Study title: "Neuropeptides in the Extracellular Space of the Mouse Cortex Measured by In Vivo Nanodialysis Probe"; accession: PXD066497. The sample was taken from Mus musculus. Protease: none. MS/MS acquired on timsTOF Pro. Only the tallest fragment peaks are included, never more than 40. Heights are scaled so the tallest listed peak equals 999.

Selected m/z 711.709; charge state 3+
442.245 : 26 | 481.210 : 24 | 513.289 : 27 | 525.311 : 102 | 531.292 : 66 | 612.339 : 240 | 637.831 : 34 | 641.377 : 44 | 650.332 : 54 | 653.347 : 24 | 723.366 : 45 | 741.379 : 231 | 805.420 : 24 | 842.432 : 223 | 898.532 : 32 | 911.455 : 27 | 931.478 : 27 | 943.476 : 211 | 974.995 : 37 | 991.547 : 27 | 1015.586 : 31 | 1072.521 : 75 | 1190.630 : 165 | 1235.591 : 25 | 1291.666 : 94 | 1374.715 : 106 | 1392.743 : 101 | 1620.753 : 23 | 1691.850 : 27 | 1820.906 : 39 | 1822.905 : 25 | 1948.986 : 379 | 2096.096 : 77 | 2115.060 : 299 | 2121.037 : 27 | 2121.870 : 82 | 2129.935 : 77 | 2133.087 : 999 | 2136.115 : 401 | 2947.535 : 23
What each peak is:
y5+ 525.311
y6+ +S 612.339
y7+ +E 741.379
y8+ +T 842.432
y9+ +T 943.476
y10+ +E 1072.521
y11+ +Y 1235.591
y16+ 1691.850
y17+ +E 1820.906
y18+ +K 1948.986
y18++ 974.995
y18+++ 650.332
b9+ 898.532
b10++ +Y 531.292
b11+ +E 1190.630
b12+ +T 1291.666
b13+ +T 1392.743
b17++ 931.478
y7-H2O+ 723.366
b12-NH3++ 637.831
b13-H2O+ 1374.715
Candidates, best first:
1. AIKEAKGLSYETTESPRPVG (99%)
Intensity explained: 50%; Observed mass: 2132.105 Da; Residues the ladder does not order: A1-I2, A5-S9, P16-R17, P18-G20